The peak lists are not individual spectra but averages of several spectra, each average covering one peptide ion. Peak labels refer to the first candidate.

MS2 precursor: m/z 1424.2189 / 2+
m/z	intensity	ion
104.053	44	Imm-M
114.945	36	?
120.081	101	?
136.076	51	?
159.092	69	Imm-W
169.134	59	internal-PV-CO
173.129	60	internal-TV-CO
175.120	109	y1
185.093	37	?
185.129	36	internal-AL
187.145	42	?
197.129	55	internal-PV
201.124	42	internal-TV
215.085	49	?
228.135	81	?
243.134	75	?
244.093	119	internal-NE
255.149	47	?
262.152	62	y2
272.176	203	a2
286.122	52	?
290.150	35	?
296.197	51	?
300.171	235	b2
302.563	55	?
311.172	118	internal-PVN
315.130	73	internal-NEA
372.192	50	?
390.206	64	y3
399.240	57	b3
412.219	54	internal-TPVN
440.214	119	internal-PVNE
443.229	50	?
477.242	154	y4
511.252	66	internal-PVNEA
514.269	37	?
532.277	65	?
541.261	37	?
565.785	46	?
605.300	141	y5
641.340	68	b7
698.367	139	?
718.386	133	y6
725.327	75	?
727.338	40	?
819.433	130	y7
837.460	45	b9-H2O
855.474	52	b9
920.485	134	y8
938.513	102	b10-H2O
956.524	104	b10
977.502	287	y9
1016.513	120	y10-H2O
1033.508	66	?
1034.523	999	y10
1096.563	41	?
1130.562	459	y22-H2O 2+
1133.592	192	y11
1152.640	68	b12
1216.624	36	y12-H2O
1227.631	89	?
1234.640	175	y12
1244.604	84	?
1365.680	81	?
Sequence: WLVGGGALTTPVNEAM[Oxidation]TVGGTTLQSQSR - 98%
PTMs: oxidation on M16
Calculated monoisotopic mass: 2846.4233 Da
Explained intensity: 76%
Stretches of unproven order: W1-L2, G4-A7, L8-T9, P11-V12, N13-M16

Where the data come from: The biological material was derived from Escherichia coli. The fragmentation method was HCD.